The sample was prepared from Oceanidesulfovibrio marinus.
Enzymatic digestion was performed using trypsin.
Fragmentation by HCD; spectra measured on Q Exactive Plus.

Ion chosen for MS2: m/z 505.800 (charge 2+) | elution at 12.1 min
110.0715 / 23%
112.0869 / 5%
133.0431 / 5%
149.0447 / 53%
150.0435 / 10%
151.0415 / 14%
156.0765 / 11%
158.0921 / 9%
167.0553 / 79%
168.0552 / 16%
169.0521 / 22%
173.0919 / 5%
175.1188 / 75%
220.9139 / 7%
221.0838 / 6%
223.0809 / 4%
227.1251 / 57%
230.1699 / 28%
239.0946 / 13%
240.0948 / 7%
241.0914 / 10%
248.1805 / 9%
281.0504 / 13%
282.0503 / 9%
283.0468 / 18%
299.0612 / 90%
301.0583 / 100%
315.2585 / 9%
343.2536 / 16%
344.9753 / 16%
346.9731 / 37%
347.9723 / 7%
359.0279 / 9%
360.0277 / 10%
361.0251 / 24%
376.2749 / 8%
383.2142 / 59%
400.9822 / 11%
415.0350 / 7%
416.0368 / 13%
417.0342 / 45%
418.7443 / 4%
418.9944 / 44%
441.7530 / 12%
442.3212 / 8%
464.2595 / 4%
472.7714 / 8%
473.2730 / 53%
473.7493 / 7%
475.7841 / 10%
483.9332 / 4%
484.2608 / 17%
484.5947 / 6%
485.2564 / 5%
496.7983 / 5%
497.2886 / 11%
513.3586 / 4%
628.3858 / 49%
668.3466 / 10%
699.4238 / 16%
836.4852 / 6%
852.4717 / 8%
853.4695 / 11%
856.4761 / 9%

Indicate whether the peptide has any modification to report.
Yes. What should be reported: a TMT 6/10/11-plex tag on the N-terminus.

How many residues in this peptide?
Peptide length = 7 residues.

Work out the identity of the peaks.
| m/z | ion |
|---|---|
| 175.1188 | y1 +R |
| 383.2142 | y3 +AH |
| 668.3466 | y6 +VAD |
| 343.2536 | b1 +[TMT6plex]-I |
| 442.3212 | b2 +V |
| 513.3586 | b3 +A |
| 628.3858 | b4 +D |
| 699.4238 | b5 +A |
| 836.4852 | b6 +H |
| 418.7443 | b6++ |
| 158.0921 | y1-NH3 |
| 315.2585 | a1 |
| 496.7983 | precursor-H2O++ |
| 497.2886 | precursor-NH3++ |
| 110.0715 | imm H |
| 112.0869 | imm R-NH3 |
| 230.1699 | tag ion |

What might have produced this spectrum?
[TMT6plex]-IVADAHR, 99%